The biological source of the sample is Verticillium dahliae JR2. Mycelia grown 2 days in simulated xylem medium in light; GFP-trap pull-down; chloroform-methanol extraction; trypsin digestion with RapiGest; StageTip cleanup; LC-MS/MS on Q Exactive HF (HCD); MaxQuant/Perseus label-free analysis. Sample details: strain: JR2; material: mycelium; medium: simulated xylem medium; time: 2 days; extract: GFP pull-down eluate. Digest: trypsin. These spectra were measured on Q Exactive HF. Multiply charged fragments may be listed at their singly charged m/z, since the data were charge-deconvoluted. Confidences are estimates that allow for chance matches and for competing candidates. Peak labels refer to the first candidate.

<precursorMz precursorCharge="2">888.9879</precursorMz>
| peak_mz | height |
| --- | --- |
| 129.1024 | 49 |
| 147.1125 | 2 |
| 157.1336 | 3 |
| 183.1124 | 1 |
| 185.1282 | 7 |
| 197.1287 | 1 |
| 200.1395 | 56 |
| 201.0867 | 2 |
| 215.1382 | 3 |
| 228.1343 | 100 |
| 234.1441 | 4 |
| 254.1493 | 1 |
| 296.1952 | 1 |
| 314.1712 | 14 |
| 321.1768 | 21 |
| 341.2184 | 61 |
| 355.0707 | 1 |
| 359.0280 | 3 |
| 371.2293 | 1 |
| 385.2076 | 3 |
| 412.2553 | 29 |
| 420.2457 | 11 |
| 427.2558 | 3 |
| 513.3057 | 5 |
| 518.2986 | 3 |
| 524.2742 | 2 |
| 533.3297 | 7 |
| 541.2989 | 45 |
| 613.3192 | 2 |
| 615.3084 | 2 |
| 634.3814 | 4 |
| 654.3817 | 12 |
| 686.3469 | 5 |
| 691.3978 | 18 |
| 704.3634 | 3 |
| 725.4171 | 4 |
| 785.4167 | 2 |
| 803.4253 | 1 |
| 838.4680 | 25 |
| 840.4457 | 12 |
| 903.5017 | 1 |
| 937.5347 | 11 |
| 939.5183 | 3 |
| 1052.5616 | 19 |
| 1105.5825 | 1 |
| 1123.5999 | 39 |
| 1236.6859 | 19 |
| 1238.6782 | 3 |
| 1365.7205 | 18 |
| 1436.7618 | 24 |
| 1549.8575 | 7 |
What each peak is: 129.1024 a1, 147.1125 y1, 157.1336 AL-CO internal, 185.1282 AL internal, 197.1287 TL-H2O internal, 200.1395 a2, 201.0867 AE internal, 215.1382 TL internal, 228.1343 b2, 234.1441 y2, 314.1712 LAE internal, 321.1768 y3, 341.2184 b3, 371.2293 GTLV internal, 385.2076 ALAE internal, 412.2553 b4, 420.2457 y4, 427.2558 LAEI internal, 513.3057 a5, 533.3297 y5, 541.2989 b5, 634.3814 y6, 654.3817 b6, 691.3978 y7, 725.4171 b7, 838.4680 y8, 840.4457 b8, 937.5347 y9, 939.5183 b9, 1052.5616 y10, 1105.5825 y11-H2O, 1123.5999 y11, 1236.6859 y12, 1365.7205 y13, 1436.7618 y14, 1549.8575 y15
Possible identities:
1. (cam)-VALAEIADVFGTLVSSK (0.70)
2. something unlisted (0.30)
Neutral mass: 1775.961 Da